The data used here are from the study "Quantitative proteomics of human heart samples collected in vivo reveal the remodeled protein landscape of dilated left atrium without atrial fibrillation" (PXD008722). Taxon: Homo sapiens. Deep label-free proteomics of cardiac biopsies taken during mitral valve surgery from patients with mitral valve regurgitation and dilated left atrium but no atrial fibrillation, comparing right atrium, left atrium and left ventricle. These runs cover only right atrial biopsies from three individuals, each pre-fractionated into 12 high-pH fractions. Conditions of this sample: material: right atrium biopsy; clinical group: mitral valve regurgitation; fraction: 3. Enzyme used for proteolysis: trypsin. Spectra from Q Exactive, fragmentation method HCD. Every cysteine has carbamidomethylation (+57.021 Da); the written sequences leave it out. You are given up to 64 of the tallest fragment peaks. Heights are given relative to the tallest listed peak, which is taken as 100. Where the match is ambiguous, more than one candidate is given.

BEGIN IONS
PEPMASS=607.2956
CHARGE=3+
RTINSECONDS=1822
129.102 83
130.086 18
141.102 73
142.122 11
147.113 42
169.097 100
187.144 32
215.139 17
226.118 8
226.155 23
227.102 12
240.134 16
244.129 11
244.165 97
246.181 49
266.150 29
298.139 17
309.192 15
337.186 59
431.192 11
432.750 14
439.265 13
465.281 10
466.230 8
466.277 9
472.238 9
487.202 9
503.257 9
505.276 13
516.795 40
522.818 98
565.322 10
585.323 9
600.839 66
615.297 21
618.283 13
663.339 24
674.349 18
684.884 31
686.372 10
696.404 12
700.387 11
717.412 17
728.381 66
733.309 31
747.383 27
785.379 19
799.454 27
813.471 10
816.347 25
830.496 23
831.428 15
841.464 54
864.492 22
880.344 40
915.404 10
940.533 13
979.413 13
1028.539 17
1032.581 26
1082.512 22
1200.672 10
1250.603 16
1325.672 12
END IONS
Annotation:
mz,ion
147.113,y1+ +K
503.257,y4+ +QNN
618.283,y5+ +D
733.309,y6+ +D
880.344,y7+ +M(ox)
979.413,y8+ +V
615.297,b5+
728.381,b6+ +I
841.464,b7+ +L
940.533,b8+ +V
129.102,y1-H2O+
130.086,y1-NH3+
244.129,y2-NH3+
816.347,y7-CH4SO+
700.387,a6+
813.471,a7+
Peptide: KLEDEILVM(ox)DDQNNK
Estimated confidence: 99%
Formula: C75H126N20O30S
Matched intensity: 27%
Cleavages seen: 8 of 14
Source protein: Myosin-11 (MYH11, P35749)
Precursor neutral mass: 1818.865 Da